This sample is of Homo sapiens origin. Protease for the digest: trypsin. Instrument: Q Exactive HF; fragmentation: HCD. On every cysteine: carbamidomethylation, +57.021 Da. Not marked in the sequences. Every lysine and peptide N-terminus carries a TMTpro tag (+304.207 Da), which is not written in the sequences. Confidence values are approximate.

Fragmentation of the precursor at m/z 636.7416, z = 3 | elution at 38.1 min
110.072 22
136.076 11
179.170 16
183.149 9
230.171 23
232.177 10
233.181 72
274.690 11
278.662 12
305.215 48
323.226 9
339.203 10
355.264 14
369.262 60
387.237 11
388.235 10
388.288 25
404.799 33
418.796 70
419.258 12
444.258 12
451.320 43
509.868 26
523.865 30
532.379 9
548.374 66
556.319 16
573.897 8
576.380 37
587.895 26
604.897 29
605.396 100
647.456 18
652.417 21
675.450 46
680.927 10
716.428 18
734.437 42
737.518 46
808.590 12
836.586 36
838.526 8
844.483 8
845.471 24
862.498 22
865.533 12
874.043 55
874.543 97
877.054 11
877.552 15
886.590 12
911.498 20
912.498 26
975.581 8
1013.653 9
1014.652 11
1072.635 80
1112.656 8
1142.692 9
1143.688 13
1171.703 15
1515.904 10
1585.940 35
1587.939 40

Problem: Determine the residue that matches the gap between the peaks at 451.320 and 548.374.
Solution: Subtraction gives 97.054, which matches the residue mass of proline (P) (97.053).

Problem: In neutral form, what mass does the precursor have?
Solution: Using (m/z − 1.00728) × 3, the mass is 1907.203 Da.

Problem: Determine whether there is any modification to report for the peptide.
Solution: None.

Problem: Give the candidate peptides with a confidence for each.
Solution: KVPLQEGPK
Conf.: secure

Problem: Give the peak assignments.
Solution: {"451.320": "y(1)", "548.374": "y(2)", "274.690": "y(2)++", "605.396": "y(3)", "734.437": "y(4)", "862.498": "y(5)", "975.581": "y(6)", "1072.635": "y(7)", "1171.703": "y(8)", "737.518": "b(1)", "369.262": "b(1)++", "836.586": "b(2)", "418.796": "b(2)++", "523.865": "b(4)++", "587.895": "b(5)++", "652.417": "b(6)++", "680.927": "b(7)++", "716.428": "y(4)-H2O", "844.483": "y(5)-H2O", "845.471": "y(5)-NH3", "808.590": "a(2)", "339.203": "int(PLQ)", "305.215": "whole tag"}

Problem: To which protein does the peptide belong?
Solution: Tyrosine-protein phosphatase non-receptor type 12 (PTPN12, Q05209), residues 440 to 448.

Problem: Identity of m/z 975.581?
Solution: m/z 975.581 represents y(6), namely the last 6 residues (LQEGPK), charge 1+.

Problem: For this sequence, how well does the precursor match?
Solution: With a calculated m/z of 636.7415, the error comes to +0.2 ppm.